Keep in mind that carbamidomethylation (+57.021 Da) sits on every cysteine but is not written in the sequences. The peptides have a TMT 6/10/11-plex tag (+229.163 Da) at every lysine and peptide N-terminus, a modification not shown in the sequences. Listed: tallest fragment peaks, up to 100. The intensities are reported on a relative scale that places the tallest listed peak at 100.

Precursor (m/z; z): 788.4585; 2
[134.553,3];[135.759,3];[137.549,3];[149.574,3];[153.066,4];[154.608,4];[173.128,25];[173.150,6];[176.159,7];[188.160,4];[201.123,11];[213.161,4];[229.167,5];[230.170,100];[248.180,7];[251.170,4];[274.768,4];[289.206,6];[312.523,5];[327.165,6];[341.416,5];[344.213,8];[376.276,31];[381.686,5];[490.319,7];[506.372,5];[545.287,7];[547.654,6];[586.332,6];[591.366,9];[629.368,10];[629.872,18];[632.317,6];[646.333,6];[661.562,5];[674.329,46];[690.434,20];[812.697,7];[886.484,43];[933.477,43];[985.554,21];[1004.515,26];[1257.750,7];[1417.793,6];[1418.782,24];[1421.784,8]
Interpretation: NGGSEIVVTNK, 99%
PTMs: only the fixed ones
Formula: C62[13C]8H120N16[15N]2O22
Calculated monoisotopic mass: 1574.9034 Da
Precursor mass error: -0.6 ppm
Matched intensity: 50%
Bonds covered: 7 of 10
Species: Homo sapiens
Measured neutral mass: 1574.902 Da
Matched peaks: {"cleaved tag": 230.170, "b1": 344.213, "y1": 376.276, "y2": 490.319, "b4": 545.287, "y3": 591.366, "a5": 646.333, "b5": 674.329, "y4": 690.434, "b7": 886.484, "b8": 985.554}

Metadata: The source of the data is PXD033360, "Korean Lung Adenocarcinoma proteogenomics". Taxonomy: Homo sapiens. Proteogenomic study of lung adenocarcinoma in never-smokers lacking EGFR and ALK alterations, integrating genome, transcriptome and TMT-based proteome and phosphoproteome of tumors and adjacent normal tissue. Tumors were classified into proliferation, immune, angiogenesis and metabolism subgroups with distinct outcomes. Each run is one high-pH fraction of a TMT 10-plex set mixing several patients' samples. Recorded for this sample: material: lung tissue; clinical group: never-smoker lung adenocarcinoma without EGFR or ALK alteration; extract: tryptic peptides, high-pH reversed-phase fraction, global proteome; fraction: 13. Proteins were subjected to digestion with trypsin. Fragmentation: HCD; instrument: Q Exactive.